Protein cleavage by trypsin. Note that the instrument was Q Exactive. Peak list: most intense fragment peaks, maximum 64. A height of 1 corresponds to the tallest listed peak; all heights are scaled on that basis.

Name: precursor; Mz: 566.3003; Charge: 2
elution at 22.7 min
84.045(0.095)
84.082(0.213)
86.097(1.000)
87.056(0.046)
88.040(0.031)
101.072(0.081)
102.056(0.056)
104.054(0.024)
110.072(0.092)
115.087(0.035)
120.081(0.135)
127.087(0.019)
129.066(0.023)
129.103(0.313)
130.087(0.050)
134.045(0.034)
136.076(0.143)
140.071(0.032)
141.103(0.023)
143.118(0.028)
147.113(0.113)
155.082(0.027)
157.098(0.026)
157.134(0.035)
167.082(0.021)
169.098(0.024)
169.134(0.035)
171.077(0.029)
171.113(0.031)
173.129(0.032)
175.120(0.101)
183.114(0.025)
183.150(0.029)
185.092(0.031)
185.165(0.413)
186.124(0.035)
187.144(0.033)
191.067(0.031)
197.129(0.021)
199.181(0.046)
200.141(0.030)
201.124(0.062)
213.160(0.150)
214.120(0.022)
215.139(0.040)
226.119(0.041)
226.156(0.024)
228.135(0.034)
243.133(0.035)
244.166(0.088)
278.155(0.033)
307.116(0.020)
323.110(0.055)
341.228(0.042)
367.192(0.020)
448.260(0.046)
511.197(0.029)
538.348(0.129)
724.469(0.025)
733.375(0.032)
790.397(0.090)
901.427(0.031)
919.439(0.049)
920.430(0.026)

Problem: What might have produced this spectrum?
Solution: {"VLEGPGMGLMK": "very strong, 99%"}

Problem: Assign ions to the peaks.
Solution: 86.097 = immonium L/I, 185.165 = a2, 129.103 = y1-H2O, 84.082 = immonium K-NH3, 213.160 = b2, 147.113 = y1, 84.045 = immonium E-H2O, 790.397 = y8, 102.056 = immonium E, 130.087 = y1-NH3, 919.439 = y9, 448.260 = y4, 215.139 = internal LE-CO, 243.133 = internal LE, 278.155 = y2, 733.375 = y7, 901.427 = y9-H2O, 171.113 = internal GL, 143.118 = internal GL-CO, 155.082 = internal GP, 104.054 = immonium M, 367.192 = y7(2+), 127.087 = internal GP-CO

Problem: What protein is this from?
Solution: ATP-citrate lyase, beta subunit (aclB, A0A0K2G827), residues 4 to 14.

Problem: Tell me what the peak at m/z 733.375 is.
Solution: Peak m/z 733.375 -> y7: the last 7 residues (PGMGLMK), charge 1+.

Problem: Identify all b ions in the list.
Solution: b2.